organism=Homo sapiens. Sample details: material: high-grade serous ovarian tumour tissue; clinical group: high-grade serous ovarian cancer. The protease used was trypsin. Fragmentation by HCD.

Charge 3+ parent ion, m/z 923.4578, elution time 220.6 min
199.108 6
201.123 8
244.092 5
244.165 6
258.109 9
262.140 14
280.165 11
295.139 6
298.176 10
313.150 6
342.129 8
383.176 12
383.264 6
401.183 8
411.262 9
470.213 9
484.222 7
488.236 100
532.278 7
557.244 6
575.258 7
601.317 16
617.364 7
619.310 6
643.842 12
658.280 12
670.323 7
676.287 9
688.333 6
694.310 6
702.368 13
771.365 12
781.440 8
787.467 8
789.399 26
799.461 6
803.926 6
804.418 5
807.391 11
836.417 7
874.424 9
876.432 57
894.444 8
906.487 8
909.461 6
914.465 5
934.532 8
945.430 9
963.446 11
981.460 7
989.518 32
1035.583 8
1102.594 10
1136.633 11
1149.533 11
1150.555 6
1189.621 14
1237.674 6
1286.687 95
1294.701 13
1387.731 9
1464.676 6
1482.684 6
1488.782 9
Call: TSSPSSFLSSPAMTTPSLISSTLPEDK
How sure: 0.99
Lower-ranked matches: none in contention
Mods: none | Formula: C119H194N28O45S | From protein: Mucin-16 (MUC16, Q8WXI7) | Order taken from the database: T1-F7, P11-A12, P24-E25, D26-K27
Interpreted peaks:
  488.24 y4
  1286.69 y12
  876.43 y8
  989.52 y9
  789.40 y7
  601.32 y5
  1189.62 y11
  262.14 y2
  702.37 y6
  643.84 y12++
  280.17 int. PSL-H2O
  963.45 b10-H2O
  807.39 b8
  1149.53 b12
  298.18 int. PSL
  1102.59 y10
  1387.73 y13
  411.26 int. PSLI
  676.29 b7-H2O
  1488.78 y14
  258.11 b3-H2O
  342.13 int. PED
  201.12 int. LS
  894.44 y17++
  401.18 int. PAMT
  981.46 b10
  532.28 int. PSSFL
  694.31 b7
  619.31 int. PSSFLS
  199.11 int. TP
  1464.68 b15-H2O
  1482.68 b15